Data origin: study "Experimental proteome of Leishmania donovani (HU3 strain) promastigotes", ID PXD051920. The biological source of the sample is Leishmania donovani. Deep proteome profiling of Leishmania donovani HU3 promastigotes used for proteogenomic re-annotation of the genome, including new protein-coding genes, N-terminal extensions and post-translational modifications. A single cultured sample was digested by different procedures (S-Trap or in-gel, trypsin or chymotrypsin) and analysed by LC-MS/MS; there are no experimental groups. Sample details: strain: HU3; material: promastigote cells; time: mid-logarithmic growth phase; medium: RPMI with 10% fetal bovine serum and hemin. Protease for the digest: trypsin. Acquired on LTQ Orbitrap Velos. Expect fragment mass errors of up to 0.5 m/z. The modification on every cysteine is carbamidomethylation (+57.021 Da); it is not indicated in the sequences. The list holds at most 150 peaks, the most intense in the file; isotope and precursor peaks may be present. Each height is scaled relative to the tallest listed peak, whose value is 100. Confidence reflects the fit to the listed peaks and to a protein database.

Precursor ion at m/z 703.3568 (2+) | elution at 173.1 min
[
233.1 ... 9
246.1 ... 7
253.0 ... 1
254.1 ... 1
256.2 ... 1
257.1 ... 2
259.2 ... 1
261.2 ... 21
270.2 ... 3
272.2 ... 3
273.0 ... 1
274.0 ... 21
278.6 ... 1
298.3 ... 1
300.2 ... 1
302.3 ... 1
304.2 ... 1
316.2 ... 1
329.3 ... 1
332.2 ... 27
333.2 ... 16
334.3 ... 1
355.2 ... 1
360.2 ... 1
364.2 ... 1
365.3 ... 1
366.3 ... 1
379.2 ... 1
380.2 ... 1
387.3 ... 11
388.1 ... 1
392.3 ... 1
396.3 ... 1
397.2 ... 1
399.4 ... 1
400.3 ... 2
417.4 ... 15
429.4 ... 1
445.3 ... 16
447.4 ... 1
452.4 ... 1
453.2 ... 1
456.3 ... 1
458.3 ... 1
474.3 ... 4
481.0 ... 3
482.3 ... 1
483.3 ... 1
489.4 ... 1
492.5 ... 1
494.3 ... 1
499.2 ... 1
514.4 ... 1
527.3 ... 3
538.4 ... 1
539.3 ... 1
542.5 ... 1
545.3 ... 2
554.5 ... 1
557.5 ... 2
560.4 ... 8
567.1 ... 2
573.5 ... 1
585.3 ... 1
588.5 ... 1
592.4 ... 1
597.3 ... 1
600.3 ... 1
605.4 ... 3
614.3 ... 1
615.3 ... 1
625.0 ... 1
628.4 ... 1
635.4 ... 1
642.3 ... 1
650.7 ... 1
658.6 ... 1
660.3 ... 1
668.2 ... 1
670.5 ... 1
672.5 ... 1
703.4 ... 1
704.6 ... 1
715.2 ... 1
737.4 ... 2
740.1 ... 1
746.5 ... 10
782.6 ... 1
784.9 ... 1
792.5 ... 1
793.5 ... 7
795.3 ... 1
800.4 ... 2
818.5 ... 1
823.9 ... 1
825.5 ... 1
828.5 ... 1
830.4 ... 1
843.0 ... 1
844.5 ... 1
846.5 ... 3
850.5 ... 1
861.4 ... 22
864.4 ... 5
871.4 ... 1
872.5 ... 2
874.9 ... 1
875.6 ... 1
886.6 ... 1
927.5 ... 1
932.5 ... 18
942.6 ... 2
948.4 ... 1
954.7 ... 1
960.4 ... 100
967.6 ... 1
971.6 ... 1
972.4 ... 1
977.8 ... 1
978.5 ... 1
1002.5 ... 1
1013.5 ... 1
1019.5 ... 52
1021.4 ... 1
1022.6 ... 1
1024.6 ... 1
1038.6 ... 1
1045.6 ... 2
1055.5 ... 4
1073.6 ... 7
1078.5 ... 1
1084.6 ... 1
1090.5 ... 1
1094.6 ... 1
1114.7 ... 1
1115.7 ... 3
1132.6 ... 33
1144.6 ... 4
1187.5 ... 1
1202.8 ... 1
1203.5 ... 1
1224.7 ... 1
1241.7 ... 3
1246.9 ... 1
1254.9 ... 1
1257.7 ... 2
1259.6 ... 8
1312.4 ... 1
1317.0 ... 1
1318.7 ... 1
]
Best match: SWLSADWNLWK
Conf.: very strong
Elemental formula: C68H92N16O17
Mass error: +11.7 ppm
Order taken from the database: S1-W2
Labelled peaks: 960.4 [b8], 1019.5 [y8], 1132.6 [y9], 861.4 [y6], 274.0 [b2], 932.5 [y7], 333.2 [y2], 387.3 [b3], 746.5 [y5], 1259.6 [b10], 560.4 [y4], 1073.6 [b9], 246.1 [a2], 474.3 [b4], 1055.5 [b9-H2O], 1115.7 [y9-NH3], 527.3 [b5-H2O], 1241.7 [b10-H2O], 846.5 [b7], 388.1 [b3 13C]